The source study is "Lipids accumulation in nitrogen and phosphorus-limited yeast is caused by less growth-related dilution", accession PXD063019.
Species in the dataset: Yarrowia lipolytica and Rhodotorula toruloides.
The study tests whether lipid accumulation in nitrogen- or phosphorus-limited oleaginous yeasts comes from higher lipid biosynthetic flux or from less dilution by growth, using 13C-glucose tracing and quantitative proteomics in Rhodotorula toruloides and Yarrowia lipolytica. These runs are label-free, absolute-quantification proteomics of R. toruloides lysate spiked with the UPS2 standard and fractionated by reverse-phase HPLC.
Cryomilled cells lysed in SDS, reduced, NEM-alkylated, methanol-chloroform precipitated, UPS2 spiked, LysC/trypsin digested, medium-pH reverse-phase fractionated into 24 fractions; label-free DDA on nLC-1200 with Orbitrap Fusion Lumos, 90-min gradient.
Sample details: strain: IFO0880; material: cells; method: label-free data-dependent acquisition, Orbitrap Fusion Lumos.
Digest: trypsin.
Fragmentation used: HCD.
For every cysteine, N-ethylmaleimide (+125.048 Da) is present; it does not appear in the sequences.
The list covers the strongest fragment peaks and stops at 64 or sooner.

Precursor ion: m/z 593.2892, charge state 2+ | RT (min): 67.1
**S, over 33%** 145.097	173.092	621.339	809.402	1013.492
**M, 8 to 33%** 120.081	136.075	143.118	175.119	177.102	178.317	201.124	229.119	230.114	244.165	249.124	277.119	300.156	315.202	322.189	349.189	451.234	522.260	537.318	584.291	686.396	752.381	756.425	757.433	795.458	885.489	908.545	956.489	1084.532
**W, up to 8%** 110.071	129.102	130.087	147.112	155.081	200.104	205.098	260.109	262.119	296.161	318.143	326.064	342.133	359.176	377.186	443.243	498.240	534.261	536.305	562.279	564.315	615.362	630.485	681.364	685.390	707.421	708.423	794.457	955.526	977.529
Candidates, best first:
* TAGFGMGLEFR (0.50)
* TAGFGMGIEFR (0.50)
I/L variants: identical fragment masses.
Identified fragments for the leading candidate: 120.081 -> immonium F, 145.097 -> a2, 155.081 -> b2-H2O, 173.092 -> b2, 175.119 -> y1, 177.102 -> int. GF-CO, 205.098 -> int. GF, 230.114 -> b3, 249.124 -> int. EF-CO, 262.119 -> int. GFG, 277.119 -> int. EF, 300.156 -> int. GLE, 322.189 -> y2, 349.189 -> a4, 359.176 -> b4-H2O, 377.186 -> b4, 451.234 -> y3, 498.240 -> y9-H2O(2+), 534.261 -> y10-NH3(2+), 564.315 -> y4, 584.291 -> parent-H2O(2+), 621.339 -> y5, 752.381 -> y6, 809.402 -> y7, 1013.492 -> y9, 1084.532 -> y10